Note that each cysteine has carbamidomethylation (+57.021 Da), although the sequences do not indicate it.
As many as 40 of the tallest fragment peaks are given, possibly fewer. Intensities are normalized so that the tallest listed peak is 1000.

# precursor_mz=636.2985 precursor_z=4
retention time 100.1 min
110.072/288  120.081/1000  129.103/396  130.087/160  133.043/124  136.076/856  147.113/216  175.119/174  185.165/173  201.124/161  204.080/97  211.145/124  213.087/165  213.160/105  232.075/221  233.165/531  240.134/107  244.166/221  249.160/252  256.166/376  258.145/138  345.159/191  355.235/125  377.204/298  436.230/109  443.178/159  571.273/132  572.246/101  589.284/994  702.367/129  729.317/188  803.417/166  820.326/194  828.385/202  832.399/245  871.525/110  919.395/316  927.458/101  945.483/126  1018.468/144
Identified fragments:
ion	m/z
y1	175.119
y3	436.230
b2	232.075
b3	345.159
y8-NH3	919.395
a2	204.080
internal-SLG-H2O	240.134
internal-SLG	258.145
imm. F	120.081
imm. C(cam)	133.043
imm. Y	136.076
Peptide call: ACLISLGYDVENDRQGDAEFNR, 60%
Measured neutral mass: 2541.165 Da

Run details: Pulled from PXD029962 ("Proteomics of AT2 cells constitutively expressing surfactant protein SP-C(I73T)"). Sample organism: Mus musculus. Proteins were subjected to digestion with trypsin. Note that the data were acquired on Q Exactive HF with HCD fragmentation.